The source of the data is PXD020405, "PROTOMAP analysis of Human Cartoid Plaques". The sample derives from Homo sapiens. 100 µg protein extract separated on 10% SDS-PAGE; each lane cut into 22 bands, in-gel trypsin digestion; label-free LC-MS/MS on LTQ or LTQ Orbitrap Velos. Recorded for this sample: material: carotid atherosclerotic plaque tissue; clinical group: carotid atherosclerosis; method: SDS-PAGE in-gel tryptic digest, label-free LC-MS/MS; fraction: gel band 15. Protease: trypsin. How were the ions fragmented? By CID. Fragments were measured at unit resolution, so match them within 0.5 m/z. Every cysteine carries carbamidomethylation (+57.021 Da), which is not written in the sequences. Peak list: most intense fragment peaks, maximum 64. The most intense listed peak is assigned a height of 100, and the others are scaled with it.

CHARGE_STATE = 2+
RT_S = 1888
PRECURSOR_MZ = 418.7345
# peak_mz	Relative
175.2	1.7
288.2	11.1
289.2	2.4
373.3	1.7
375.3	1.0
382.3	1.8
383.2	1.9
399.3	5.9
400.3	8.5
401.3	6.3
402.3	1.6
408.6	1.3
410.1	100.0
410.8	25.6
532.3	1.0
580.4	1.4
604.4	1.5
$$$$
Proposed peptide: SSLNFLR
Estimated probability: 98%
Other contenders: none in contention
Chemical formula: C37H61N11O11
Theoretical neutral mass: 835.4552 Da
Mass error: -0.9 ppm
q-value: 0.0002
Neutral mass: 835.454 Da
What each peak is:
m/z 288.2: b3 or y2
m/z 410.1: p-18(2+)